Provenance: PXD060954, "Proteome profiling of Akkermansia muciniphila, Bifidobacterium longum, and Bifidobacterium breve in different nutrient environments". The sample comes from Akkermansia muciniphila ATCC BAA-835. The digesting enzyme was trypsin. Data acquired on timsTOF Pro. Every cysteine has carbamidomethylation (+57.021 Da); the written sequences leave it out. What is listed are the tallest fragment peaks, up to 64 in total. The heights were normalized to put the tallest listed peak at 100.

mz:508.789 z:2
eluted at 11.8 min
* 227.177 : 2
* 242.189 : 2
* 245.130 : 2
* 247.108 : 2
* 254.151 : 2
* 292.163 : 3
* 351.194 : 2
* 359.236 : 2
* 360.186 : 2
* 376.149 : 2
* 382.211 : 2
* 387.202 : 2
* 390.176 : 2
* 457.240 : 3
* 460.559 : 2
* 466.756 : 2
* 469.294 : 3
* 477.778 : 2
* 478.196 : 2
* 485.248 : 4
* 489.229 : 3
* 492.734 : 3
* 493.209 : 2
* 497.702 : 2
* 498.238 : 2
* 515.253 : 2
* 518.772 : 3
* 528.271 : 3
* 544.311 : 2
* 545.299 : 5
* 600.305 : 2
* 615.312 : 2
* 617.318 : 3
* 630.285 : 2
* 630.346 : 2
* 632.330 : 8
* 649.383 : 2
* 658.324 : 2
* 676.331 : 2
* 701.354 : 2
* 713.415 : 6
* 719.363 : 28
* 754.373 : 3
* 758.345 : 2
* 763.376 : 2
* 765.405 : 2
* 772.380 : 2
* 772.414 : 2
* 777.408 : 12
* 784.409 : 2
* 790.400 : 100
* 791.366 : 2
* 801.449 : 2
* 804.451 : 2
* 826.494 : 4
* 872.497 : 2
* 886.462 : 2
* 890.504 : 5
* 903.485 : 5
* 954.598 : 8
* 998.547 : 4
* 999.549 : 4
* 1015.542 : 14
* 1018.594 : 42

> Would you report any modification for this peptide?
Nope.

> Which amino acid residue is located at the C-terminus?
R, arginine.

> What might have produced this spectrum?
LIASSGELAR (prob. 99%)

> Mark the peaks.
227.177 [b2]; 359.236 [y3]; 360.186 [y7(2+)]; 528.271 [y5-NH3]; 545.299 [y5]; 615.312 [y6-NH3]; 630.346 [a7]; 632.330 [y6]; 658.324 [b7]; 701.354 [y7-H2O]; 719.363 [y7]; 772.380 [y8-H2O]; 790.400 [y8]; 886.462 [y9-NH3]; 903.485 [y9]

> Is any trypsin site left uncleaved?
None.